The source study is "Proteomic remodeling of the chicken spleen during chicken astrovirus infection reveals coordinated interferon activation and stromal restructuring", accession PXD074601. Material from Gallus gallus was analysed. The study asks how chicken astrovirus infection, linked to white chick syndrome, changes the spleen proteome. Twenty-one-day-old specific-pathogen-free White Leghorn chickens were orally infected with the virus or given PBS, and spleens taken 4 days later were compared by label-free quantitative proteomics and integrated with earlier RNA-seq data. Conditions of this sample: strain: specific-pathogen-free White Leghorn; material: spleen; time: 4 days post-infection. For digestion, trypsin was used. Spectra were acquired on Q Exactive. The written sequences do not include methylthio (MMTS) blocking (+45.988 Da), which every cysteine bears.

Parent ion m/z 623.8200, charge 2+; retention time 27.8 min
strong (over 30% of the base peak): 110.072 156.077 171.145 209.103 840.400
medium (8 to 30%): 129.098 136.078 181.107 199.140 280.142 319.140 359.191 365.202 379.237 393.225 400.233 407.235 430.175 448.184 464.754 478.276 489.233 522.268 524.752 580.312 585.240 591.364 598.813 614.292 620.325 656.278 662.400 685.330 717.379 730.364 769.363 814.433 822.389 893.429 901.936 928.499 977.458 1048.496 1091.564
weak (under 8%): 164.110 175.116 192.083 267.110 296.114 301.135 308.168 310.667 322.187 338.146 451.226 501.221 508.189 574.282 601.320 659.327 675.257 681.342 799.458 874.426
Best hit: VVAHALAHEYH
Chance of being right: 0.99
PTMs: none | Molecular formula: C57H83N17O15 | Calculated mass: 1245.6255 Da | Error: -0.0 ppm | Share of listed intensity explained: 61%
Ion assignments: 156.077 y1; 319.140 y2; 448.184 y3; 585.240 y4; 656.278 y5; 769.363 y6; 840.400 y7; 977.458 y8; 489.233 y8 2+; 1048.496 y9; 524.752 y9 2+; 574.282 y10 2+; 478.276 b5; 591.364 b6; 662.400 b7; 799.458 b8; 400.233 b8 2+; 928.499 b9; 464.754 b9 2+; 1091.564 b10; 430.175 y3-H2O; 822.389 y7-H2O; 181.107 int AH-CO; 209.103 int AH; 267.110 int HE; 280.142 int AHA; 322.187 int HAL; 338.146 int AHE; 393.225 int AHAL; 110.072 imm H; 136.078 imm Y